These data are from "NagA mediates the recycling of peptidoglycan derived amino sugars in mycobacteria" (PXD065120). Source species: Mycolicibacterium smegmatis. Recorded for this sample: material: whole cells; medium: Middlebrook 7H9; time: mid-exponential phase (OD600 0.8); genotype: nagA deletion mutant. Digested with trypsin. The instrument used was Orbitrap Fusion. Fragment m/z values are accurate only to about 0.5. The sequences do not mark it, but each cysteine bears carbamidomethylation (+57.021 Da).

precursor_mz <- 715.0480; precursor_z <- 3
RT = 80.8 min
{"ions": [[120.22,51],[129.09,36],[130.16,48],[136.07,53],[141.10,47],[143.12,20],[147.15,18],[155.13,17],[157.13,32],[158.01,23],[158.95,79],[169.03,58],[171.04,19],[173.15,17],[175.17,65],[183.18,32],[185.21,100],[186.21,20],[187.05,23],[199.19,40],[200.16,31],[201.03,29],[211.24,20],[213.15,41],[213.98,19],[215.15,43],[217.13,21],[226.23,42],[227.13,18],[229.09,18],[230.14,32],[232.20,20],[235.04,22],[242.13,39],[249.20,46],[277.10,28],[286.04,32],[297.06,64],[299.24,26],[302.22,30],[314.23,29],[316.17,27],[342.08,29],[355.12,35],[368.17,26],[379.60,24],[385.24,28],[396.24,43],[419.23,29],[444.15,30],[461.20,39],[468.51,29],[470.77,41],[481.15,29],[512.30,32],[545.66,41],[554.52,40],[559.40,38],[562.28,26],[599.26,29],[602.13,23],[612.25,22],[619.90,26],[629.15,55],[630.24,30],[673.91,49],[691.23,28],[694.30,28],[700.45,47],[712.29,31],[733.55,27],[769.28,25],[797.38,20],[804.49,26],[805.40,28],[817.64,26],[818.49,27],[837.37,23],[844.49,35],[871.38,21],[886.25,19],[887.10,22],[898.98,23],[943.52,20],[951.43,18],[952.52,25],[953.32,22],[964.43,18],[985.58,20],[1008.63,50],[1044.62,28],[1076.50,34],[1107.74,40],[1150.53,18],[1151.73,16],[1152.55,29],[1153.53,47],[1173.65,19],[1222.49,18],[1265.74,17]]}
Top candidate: LVPAGAVLTVDVGNHAYSFGR
Estimated confidence: 0.99
PTMs: none; Formula: C97H151N27O28; Explained intensity: 26%; Bond coverage: 11 of 20; Residues the ladder does not order: L1-V2, P3-L8, T9-V10, Y17-F19
Marked peaks: 185.21 a2 | 175.17 y1 | 629.15 y5 | 136.07 Y immonium | 120.22 F immonium | 1008.63 y9 | 700.45 y6 | 213.15 b2 | 1107.74 y10 | 554.52 y10++ | 461.20 b10++ | 157.13 y1-H2O | 712.29 y13++ | 630.24 y5 isotope | 419.23 y7++ | 804.49 b9-H2O | 837.37 y7 | 232.20 y2 | 1222.49 y11 | 951.43 y8